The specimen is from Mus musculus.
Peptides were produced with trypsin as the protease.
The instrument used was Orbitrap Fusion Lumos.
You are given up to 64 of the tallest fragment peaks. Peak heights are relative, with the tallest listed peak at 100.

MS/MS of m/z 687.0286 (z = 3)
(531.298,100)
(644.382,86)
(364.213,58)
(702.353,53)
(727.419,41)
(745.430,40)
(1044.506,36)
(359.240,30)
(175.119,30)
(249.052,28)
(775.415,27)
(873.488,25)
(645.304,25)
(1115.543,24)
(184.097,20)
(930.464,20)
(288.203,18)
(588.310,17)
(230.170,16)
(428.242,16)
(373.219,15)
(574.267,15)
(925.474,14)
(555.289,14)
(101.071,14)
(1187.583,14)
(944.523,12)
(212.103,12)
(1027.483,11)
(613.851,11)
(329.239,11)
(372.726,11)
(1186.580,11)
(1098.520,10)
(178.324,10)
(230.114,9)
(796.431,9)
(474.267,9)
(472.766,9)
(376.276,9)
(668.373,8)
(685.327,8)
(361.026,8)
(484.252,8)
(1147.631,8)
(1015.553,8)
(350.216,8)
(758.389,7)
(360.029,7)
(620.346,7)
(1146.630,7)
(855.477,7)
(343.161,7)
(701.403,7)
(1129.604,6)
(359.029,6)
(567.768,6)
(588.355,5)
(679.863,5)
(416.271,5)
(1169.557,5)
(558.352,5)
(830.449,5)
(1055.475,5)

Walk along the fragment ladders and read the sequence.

The precursor ion (m/z 687.0286, charge 3+) has a neutral mass of 2058.064 Da.

Reading from the C-terminal end, the y series starts at water plus a proton (19.018):
y1 175.119: +156.101 = R
y2 288.203: +113.084 = L/I
y3 359.240: +71.037 = A
y4 474.267: +115.027 = D
y5 588.310: +114.043 = N
y6 702.353: +114.043 = N
y 930.464: +228.111 = a gap that may be D + L/I, or E + V, or M + P (this step gives no order)
y 1044.506: +114.042 = N
y 1115.543: +71.037 = A
y 1186.580: +71.037 = A
Interval from the last y ion to the full peptide (MH+): 872.49 = unidentified residues

b series, read from the N-terminus, starting from a proton (1.007):
b1 329.239: +328.232 = V with the terminal +229.16
b2 416.271: +87.032 = S
b3 531.298: +115.027 = D
b4 644.382: +113.084 = L/I
b5 745.430: +101.048 = T
b6 873.488: +128.058 = Q
b7 944.523: +71.035 = A
b8 1015.553: +71.030 = A
b9 1129.604: +114.051 = N

Result: (tmt)-VSDLTQAAN{228.111}NNDALR, incomplete where a mass is shown. Leu and Ile weigh the same, so both are written L.

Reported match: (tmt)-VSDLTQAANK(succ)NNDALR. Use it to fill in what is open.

K(succ) accounts for the 228.111 gap (calc. 228.111).
Calculated mass 2058.054 Da; observed 2058.064 Da.

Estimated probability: 0.90
Ion assignments: 175.12: y1; 288.20: y2; 359.24: y3; 474.27: y4; 588.31: y5; 702.35: y6; 930.46: y7; 1044.51: y8; 1115.54: y9; 1186.58: y10; 329.24: b1; 416.27: b2; 531.30: b3; 644.38: b4; 745.43: b5; 873.49: b6; 944.52: b7; 1015.55: b8; 1129.60: b9; 685.33: y6-NH3; 1027.48: y8-NH3; 1098.52: y9-NH3; 1169.56: y10-NH3; 727.42: b5-H2O; 855.48: b6-H2O; 212.10: TQ-H2O internal; 230.11: TQ internal; 343.16: NK(succ) internal; 101.07: Q immonium; 230.17: tag ion; 1187.58: y10+i